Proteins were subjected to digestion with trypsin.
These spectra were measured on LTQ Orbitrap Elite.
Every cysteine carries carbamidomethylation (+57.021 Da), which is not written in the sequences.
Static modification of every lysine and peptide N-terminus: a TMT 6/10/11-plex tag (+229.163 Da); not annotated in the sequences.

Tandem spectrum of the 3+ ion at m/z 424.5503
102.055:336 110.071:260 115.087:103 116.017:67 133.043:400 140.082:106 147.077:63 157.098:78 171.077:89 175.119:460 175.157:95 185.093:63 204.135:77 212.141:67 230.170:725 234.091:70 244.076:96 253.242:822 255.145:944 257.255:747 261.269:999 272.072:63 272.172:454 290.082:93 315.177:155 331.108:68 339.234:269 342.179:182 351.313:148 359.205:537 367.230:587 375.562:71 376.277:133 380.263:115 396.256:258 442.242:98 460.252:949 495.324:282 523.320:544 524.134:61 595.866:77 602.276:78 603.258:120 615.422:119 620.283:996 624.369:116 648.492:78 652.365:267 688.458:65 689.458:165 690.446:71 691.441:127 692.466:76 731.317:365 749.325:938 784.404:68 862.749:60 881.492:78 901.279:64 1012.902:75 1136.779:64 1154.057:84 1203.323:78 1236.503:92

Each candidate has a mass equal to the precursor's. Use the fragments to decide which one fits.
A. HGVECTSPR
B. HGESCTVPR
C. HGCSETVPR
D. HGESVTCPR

Candidate A. The counts of b and y ions that match are 9 for A, 3 for B, 3 for C and 3 for D.

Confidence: 0.99
Ion assignments:
* 102.055 = E immonium
* 110.071 = H immonium
* 133.043 = C(cam) immonium
* 157.098 = int GV
* 175.119 = y1
* 185.093 = int SP
* 230.170 = cleaved tag
* 255.145 = y2-NH3
* 272.072 = int EC-H2O
* 272.172 = y2
* 290.082 = int EC
* 339.234 = a1
* 342.179 = y3-NH3
* 359.205 = y3
* 367.230 = b1
* 396.256 = a2
* 442.242 = y4-H2O
* 460.252 = y4
* 495.324 = a3
* 523.320 = b3
* 602.276 = y5-H2O
* 603.258 = y5-NH3
* 620.283 = y5
* 624.369 = a4
* 652.365 = b4
* 731.317 = y6-H2O
* 749.325 = y6